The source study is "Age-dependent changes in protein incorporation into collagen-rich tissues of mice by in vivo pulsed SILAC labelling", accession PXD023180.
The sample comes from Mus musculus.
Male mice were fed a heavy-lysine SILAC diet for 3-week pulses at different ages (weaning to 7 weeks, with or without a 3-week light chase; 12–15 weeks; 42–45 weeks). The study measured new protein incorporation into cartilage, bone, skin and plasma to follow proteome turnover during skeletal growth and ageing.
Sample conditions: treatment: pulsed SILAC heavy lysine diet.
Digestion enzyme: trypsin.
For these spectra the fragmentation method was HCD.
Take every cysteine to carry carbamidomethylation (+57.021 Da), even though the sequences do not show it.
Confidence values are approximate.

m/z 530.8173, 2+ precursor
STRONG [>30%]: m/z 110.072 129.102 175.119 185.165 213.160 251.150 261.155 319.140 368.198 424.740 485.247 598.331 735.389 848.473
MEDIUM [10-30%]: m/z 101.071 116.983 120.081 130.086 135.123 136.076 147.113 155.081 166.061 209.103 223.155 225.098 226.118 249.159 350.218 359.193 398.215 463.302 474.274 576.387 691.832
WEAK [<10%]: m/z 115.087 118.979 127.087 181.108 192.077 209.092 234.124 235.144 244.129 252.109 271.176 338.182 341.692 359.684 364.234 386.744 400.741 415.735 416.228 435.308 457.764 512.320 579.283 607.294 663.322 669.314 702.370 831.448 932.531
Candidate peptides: {"LVLHLSHNK": "secure"}
Chemical formula: C48H81N15O12 | Calculated mass: 1059.6189 Da | Source protein: Prolargin (Prelp, Q9JK53) | Taxon: Mus musculus | Observed mass: 1059.620 Da | Termini: one end was not made by the enzyme | Stretches of unproven order: none
Assigned peaks: [(110.072, "imm. H"), (129.102, "y1-H2O"), (130.086, "y1-NH3"), (147.113, "y1"), (185.165, "a2"), (213.160, "b2"), (223.155, "int LH-CO"), (225.098, "int SH"), (234.124, "y4-H2O++"), (244.129, "y2-NH3"), (251.150, "int LH"), (252.109, "int HN"), (261.155, "y2"), (338.182, "int HLS"), (350.218, "int VLH"), (359.193, "y6-H2O++"), (359.684, "y6-NH3++"), (364.234, "int LHL"), (368.198, "y6++"), (398.215, "y3"), (400.741, "b7++"), (415.735, "y7-H2O++"), (416.228, "y7-NH3++"), (424.740, "y7++"), (435.308, "a4"), (457.764, "b8++"), (463.302, "b4"), (474.274, "y8++"), (485.247, "y4"), (576.387, "b5"), (598.331, "y5"), (735.389, "y6"), (831.448, "y7-NH3"), (848.473, "y7")]